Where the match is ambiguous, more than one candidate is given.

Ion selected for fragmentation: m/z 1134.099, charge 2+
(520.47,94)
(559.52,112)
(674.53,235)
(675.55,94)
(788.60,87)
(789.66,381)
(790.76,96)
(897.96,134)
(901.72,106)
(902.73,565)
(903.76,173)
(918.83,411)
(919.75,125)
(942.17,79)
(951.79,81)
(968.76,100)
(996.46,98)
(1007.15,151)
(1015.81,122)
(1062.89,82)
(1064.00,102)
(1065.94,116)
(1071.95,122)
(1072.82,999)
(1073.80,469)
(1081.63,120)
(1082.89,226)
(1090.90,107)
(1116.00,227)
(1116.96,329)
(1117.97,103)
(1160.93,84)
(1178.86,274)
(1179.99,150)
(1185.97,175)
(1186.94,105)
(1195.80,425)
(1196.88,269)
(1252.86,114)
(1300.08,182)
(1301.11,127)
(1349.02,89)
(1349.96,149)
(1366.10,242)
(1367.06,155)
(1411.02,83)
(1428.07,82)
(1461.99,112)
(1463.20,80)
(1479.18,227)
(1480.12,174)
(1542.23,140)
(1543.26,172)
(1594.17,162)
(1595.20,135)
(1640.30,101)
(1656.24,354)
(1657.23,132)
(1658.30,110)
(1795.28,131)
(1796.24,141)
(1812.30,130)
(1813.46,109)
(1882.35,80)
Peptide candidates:
1. AAIEAGVNNQNIGIIDN[Deamidated]GEILK, probability 95%
Cleavages seen: 13 of 21
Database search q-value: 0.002
From protein: Metallo-beta-lactamase superfamily protein (TS59_0332, A0AAE2EJF7)
Measured neutral mass: 2266.183 Da
Annotation: {"559.52": "y5", "674.53": "y6 +N[Deamidated]", "789.66": "y7 +D", "902.73": "y8 +I", "1015.81": "y9 +I", "1072.82": "y10 +G", "1185.97": "y11 +I", "1300.08": "y12 +N", "1428.07": "y13 +Q", "1542.23": "y14 +N", "1656.24": "y15 +N", "1812.30": "y17 +GV", "942.17": "y18++ +A", "968.76": "b10", "1082.89": "b11 +N", "1195.80": "b12 +I", "1252.86": "b13 +G", "1366.10": "b14 +I", "1479.18": "b15 +I", "1594.17": "b16 +D", "1411.02": "y13-NH3", "1795.28": "y17-NH3", "951.79": "b10-NH3", "1065.94": "b11-NH3", "1178.86": "b12-NH3", "1349.02": "b14-NH3", "1461.99": "b15-NH3", "675.55": "y6 M+1", "790.76": "y7 M+1", "903.76": "y8 M+1", "1073.80": "y10 M+1", "1179.99": "b12-NH3 M+1", "1186.94": "y11 M+1", "1196.88": "b12 M+1", "1301.11": "y12 M+1", "1367.06": "b14 M+1", "1480.12": "b15 M+1", "1595.20": "b16 M+1", "1657.23": "y15 M+1", "1796.24": "y17-NH3 M+1", "1813.46": "y17 M+1"}

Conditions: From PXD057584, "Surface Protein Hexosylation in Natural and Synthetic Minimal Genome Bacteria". The study's record names Mycoplasmoides genitalium G37 and Mycoplasma mycoides subsp. capri str. GM12. Recorded for this sample: strain: JCVI-Syn3A; material: membrane-enriched cell fraction; genotype: synthetic minimal genome; medium: SP4 medium with 3 mg/mL maltose; time: stationary phase; extract: trypsin/Lys-C digest, C18 cleanup. The digestion used trypsin. Data acquired on LTQ Orbitrap Velos Pro. Low-resolution MS/MS; allow 0.5 m/z on fragment masses.